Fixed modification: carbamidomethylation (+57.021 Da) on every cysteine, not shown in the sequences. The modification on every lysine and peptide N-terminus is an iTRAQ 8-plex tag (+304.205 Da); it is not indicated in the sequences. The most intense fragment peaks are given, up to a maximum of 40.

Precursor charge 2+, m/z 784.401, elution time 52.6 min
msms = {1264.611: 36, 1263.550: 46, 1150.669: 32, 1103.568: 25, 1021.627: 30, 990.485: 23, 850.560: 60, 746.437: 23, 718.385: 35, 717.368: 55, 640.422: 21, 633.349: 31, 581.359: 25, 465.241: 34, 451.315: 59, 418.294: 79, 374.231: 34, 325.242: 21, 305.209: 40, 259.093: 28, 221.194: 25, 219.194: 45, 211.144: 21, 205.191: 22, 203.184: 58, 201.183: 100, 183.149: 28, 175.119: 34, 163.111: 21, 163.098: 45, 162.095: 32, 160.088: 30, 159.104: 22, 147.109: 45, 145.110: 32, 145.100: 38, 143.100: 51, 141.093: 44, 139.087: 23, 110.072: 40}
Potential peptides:
* CLCLPGFSGPR [90%]
Share of listed intensity explained: 11% | Bond coverage: 4 of 10 | Measured neutral mass: 1566.787 Da | Order not shown by the fragments: C3-L4, P5-P10
Fragment ions: y1 at 175.119, b1 at 465.241, y7 at 717.368, y9 at 990.485, y10 at 1103.568

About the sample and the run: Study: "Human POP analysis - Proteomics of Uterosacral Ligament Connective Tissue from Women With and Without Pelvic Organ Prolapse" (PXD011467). organism=Homo sapiens. Conditions of this sample: material: uterosacral ligament connective tissue. Peptides were produced with trypsin as the protease. Data were collected on Q Exactive.